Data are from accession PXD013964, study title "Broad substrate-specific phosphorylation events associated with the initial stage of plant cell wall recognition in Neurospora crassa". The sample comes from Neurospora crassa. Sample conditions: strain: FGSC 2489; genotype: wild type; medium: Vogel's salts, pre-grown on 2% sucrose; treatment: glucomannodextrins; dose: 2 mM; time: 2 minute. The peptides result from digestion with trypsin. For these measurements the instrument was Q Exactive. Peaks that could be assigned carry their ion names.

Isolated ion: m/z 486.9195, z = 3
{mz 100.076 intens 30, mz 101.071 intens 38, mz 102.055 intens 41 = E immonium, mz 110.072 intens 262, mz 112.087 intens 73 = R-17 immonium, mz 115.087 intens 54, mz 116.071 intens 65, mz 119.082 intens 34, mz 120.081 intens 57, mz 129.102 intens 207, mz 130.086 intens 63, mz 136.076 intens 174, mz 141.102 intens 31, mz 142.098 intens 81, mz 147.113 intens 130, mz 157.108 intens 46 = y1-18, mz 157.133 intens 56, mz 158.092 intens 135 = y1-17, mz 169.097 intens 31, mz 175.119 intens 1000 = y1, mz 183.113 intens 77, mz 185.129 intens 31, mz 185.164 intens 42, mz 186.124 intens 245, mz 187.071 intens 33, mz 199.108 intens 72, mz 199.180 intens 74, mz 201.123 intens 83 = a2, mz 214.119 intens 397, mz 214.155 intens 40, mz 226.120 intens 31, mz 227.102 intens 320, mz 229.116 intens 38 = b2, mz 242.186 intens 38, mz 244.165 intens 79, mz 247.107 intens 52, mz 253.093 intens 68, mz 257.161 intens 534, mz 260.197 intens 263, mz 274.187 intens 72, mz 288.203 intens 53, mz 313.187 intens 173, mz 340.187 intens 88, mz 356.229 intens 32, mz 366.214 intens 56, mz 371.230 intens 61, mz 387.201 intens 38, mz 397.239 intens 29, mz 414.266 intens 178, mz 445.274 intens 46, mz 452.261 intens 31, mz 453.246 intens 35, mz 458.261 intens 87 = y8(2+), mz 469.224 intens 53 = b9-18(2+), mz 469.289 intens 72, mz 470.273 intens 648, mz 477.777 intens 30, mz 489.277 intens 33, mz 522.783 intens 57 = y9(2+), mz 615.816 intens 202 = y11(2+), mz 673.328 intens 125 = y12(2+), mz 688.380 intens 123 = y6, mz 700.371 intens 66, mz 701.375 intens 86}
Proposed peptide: LDGEEARPSVVMR (0.98)
Calculated monoisotopic mass: 1457.7297 Da
Error: +4.8 ppm
Neutral mass: 1457.737 Da
Stretches of unproven order: G3-E4, A6-R7, P8-M12